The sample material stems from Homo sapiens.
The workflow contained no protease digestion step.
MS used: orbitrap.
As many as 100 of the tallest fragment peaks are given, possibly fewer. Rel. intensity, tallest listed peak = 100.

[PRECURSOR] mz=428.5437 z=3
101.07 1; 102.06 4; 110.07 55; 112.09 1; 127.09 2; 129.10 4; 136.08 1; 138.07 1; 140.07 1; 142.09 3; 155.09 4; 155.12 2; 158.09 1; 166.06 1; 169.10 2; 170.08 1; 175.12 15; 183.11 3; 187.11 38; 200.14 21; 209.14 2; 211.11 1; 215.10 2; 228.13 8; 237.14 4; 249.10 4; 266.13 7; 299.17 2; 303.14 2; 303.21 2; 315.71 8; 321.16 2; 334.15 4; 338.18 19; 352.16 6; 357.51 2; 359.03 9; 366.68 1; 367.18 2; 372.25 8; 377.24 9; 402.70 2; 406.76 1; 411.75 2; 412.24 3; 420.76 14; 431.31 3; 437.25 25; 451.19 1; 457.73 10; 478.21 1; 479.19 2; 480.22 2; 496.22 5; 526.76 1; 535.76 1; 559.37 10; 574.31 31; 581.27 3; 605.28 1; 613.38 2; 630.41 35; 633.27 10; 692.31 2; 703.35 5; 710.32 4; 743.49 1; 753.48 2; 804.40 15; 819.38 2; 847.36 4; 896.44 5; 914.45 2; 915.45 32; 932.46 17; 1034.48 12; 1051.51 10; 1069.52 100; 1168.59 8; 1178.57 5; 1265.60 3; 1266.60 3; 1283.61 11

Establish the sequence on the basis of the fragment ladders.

The precursor, m/z 428.5437 with charge state 3+, has neutral mass 1282.609 Da.

y ions read from the C-terminal end; the starting point is water plus a proton (19.018):
y1 175.12: +156.10 = R
y2 338.18: +163.06 = Y
y3 437.25: +99.07 = V
y4 574.31: +137.06 = H
y5 703.35: +129.04 = E
y6 804.40: +101.05 = T
y7 932.46: +128.06 = Q
y8 1069.52: +137.06 = H
y9 1168.59: +99.07 = V
Beyond the last y ion, up to the whole peptide (MH+): 115.03 = D

From the N-terminus, the b series, with one proton (1.007) as its origin:
b2 215.10: +214.09 = a gap, perhaps D + V
b3 352.16: +137.06 = H
b4 480.22: +128.06 = Q
b5 581.27: +101.05 = T
b6 710.32: +129.05 = E
b7 847.36: +137.04 = H
Going from the last b ion to the whole peptide (MH+ minus water): 418.25 = a stretch of undetermined residues

The spectrum is assigned to DVHQTEHVYR, calculated mass 1282.605 Da.

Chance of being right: 99%
Labelled peaks: 101.07 = imm. Q | 102.06 = imm. E | 110.07 = imm. H | 112.09 = imm. R-17 | 136.08 = imm. Y | 158.09 = y1-17 | 175.12 = y1 | 187.11 = a2 | 209.14 = internal-VH-28 | 215.10 = b2 | 237.14 = internal-VH | 266.13 = internal-HQ | 321.16 = y2-17 | 334.15 = b3-18 | 338.18 = y2 | 352.16 = b3 | 402.70 = y6(2+) | 437.25 = y3 | 457.73 = y7-18(2+) | 480.22 = b4 | 496.22 = internal-HQTE | 574.31 = y4 | 581.27 = b5 | 692.31 = b6-18 | 703.35 = y5 | 710.32 = b6 | 804.40 = y6 | 847.36 = b7 | 914.45 = y7-18 | 932.46 = y7 | 1051.51 = y8-18 | 1069.52 = y8 | 1168.59 = y9 | 1283.61 = precursor